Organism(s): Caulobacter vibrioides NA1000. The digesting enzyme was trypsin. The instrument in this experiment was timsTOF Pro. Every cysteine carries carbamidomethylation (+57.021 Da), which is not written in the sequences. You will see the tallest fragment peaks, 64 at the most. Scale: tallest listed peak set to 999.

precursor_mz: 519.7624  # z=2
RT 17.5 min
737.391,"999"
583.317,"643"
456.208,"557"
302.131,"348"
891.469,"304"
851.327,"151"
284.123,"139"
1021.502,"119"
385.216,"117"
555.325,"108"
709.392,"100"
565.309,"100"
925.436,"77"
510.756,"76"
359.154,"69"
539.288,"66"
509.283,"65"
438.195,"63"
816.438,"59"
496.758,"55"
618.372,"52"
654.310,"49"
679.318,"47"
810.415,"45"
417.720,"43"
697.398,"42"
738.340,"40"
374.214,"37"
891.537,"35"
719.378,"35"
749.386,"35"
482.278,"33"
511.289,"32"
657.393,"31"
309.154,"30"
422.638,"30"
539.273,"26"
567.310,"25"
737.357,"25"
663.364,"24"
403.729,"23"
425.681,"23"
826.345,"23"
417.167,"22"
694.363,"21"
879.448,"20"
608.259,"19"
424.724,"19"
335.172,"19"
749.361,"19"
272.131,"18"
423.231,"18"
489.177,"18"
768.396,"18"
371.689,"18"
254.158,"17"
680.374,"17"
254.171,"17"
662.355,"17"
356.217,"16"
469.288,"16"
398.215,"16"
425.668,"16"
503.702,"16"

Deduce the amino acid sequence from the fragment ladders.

The precursor m/z of 519.7624 at charge 2+ translates to a neutral mass of 1037.510 Da.

y series | from C-terminus | start H2O + H+ (19.018):
y 302.131: +283.113 = maybe P + W; order not shown
y 359.154: +57.023 = G
y 456.208: +97.054 = P
y 654.310: +198.102 = maybe P + T; order not shown
y 810.415: +156.105 = R
y 925.436: +115.021 = D
The last y ion falls 113.08 short of MH+, which corresponds to L/I

Series: b; read from: N-terminus; start: a proton (1.007):
b 385.216: +384.209 = unidentified residues
b 482.278: +97.062 = P
b 583.317: +101.039 = T
b 680.374: +97.057 = P
b 737.391: +57.017 = G
b 891.469: +154.078 = maybe G + P; order not shown
Whole peptide (MH+, less water) minus the last b ion: 129.04 = E

What the steps support is LDRPTPG[154.078 Da]E; they leave the rest open. Leu and Ile weigh the same, so both are written L.

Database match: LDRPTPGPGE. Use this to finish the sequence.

- PG: calculated 154.074, observed 154.078
Total: 1037.514 Da calculated, 1037.510 Da from the precursor.

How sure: 99%
Peak identities: {"b7": 737.39, "b5": 583.32, "y5": 456.21, "y3": 302.13, "b9": 891.47, "y3-H2O": 284.12, "b3": 385.22, "a5": 555.33, "b5-H2O": 565.31, "y9": 925.44, "parent-H2O 2+": 510.76, "y4": 359.15, "y5-H2O": 438.20, "b8-H2O": 816.44, "y7": 654.31, "y8": 810.42, "b8 2+": 417.72, "b7-H2O": 719.38, "b4": 482.28, "int. PGPG": 309.15, "int. RP": 254.16, "b6": 680.37, "b6-H2O": 662.36}